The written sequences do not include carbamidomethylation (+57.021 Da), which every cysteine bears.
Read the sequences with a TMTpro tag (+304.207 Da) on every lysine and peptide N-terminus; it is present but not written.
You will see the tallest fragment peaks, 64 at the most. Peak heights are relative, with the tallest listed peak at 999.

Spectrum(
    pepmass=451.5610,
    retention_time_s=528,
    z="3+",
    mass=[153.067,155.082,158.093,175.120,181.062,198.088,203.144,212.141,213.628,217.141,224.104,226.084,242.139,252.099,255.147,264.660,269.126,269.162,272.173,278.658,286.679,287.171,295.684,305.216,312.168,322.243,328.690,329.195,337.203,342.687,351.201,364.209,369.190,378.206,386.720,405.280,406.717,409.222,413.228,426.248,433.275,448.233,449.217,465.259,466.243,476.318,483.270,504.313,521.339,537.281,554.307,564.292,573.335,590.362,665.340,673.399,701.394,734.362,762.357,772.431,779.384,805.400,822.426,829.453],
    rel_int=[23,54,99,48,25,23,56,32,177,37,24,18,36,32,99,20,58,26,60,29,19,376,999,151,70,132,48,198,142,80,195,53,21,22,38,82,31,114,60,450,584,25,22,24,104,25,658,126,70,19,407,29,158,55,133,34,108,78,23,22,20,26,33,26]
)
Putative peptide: QAS(ph)QAGPGPR
Posterior probability: 0.99
Elemental formula: C47[13C]7H91N16[15N]2O20P
Mass error: +3.1 ppm
Intensity explained: 57%
Protein: Synapsin-1 (Syn1, O88935)
Residues: 603-612
Species: Mus musculus
Assigned peaks: 175.120: y1 +R | 272.173: y2 +P | 329.195: y3 +G | 426.248: y4 +P | 213.628: y4++ | 483.270: y5 +G | 242.139: y5++ | 554.307: y6 +A | 433.275: b1 +Q | 504.313: b2 +A | 158.093: y1-NH3 | 255.147: y2-NH3 | 312.168: y3-NH3 | 409.222: y4-NH3 | 466.243: y5-NH3 | 537.281: y6-NH3 | 665.340: y7-NH3 | 822.426: y9-H3PO4 | 573.335: b3-H3PO4 | 701.394: b4-H3PO4 | 772.431: b5-H3PO4 | 829.453: b6-H3PO4 | 405.280: a1 | 476.318: a2 | 155.082: int. GP | 305.216: intact tag

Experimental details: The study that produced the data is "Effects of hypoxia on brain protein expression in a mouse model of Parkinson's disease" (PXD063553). Taxonomy: Mus musculus. The study tests whether chronic continuous hypoxia (11% oxygen) prevents neurodegeneration in a mouse Parkinson's disease model made by intrastriatal injection of alpha-synuclein preformed fibrils, with alpha-synuclein monomer as the control. Substantia nigra proteomes and phosphoproteomes from four groups (monomer or fibril injection, each under normoxia or hypoxia) were quantified by TMTpro multiplexing. The sample: strain: C57BL/6J; material: substantia nigra; extract: phosphopeptide enrichment (Fe-NTA); method: TMTpro multiplex, Orbitrap LC-MS/MS; mixed conditions: alpha-synuclein monomer or preformed fibril injection, normoxia (21% oxygen) or hypoxia (11% oxygen). Digestion was done with trypsin. Ion dissociation was performed by HCD.